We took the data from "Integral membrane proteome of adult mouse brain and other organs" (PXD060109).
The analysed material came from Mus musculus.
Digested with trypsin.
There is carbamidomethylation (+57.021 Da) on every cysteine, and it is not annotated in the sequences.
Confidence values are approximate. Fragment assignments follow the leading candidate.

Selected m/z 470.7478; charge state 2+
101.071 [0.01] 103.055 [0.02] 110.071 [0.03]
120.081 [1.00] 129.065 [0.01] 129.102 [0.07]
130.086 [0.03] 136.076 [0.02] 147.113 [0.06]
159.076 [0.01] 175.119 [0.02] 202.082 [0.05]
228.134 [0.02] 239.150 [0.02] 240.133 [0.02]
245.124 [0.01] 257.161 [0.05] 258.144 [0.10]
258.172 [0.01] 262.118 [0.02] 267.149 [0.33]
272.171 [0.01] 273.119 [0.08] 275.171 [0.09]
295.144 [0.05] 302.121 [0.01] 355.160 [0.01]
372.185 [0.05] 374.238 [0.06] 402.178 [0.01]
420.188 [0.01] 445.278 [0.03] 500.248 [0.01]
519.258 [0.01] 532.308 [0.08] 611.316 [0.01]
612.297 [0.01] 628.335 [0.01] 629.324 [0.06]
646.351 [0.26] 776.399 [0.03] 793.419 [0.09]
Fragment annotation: 101.07: imm(Q), 120.08: imm(F), 129.10: y1-18, 130.09: y1-17, 147.11: y1, 159.08: SA internal, 202.08: NS internal, 228.13: VQ internal, 257.16: y2-18, 258.14: y2-17, 262.12: FN internal, 267.15: a2, 273.12: NSA internal, 275.17: y2, 295.14: b2, 372.19: NSAV internal, 374.24: y3, 420.19: FNSA internal, 445.28: y4, 532.31: y5, 628.34: y6-18, 629.32: y6-17, 646.35: y6, 776.40: y7-17, 793.42: y7
Leading candidate: FFNSAVQK
How sure: 0.99
Molecular formula: C44H65N11O12; Source protein: Dolichyl-diphosphooligosaccharide--protein glycosyltransferase 48 kDa subunit (Ddost, O54734); Position in protein: 253-260; Measured neutral mass: 939.481 Da; Peptide ends: one end was not made by the enzyme; Order not shown by the fragments: none